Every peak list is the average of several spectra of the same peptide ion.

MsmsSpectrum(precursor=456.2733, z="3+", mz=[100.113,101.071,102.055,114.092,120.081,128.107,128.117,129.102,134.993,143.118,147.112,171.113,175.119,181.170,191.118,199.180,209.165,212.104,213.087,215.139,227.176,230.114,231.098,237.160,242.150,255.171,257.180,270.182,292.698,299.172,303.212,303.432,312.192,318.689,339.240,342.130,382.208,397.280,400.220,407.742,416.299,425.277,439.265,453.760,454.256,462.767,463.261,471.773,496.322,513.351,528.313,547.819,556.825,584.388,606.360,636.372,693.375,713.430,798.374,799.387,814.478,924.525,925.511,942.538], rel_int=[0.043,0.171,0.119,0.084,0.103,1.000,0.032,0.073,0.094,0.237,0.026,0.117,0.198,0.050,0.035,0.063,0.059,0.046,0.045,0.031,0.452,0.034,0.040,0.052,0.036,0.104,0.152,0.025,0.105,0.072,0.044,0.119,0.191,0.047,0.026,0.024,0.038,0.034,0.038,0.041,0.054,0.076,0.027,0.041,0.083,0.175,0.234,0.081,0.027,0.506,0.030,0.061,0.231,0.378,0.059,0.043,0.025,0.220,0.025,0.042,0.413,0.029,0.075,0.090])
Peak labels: a1 at 128.107, y4 at 513.351, a2 at 227.176, y7 at 814.478, y5 at 584.388, internal GL-CO at 143.118, y8-NH3^2 at 463.261, y10^2 at 556.825, y6 at 713.430, y1 at 175.119, b3 at 312.192, y8-H2O^2 at 462.767, Q immonium at 101.071, y4^2 at 257.180, E immonium at 102.055, internal GL at 171.113, y5^2 at 292.698, b2 at 255.171, y8 at 942.538, y8^2 at 471.773, b4 at 425.277, y8-NH3 at 925.511, internal GLQ at 299.172, y10-H2O^2 at 547.819, y11^2 at 606.360, y3 at 416.299, b2-H2O at 237.160, internal QT-H2O at 212.104, internal TE-H2O at 213.087, y2 at 303.212, b6-H2O at 636.372, y7^2 at 407.742, internal TE at 231.098, internal GLQT at 400.220, internal LQ at 242.150, a4 at 397.280, internal QT at 230.114, y9^2 at 528.313, y8-H2O at 924.525, y4-NH3 at 496.322, internal PLK at 339.240, internal VGL at 270.182
Shortlist:
1) [Acetyl]-IVGLQTEAPLKR | 0.99
PTMs: acetylation on the N-terminus | Molecular formula: C61H107N17O18 | Monoisotopic mass: 1365.7980 Da | Protein match: Formate acetyltransferase 1 (pflB, P09373) | Residues whose order the peaks leave open: none

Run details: Sample origin: Escherichia coli. These are HCD spectra.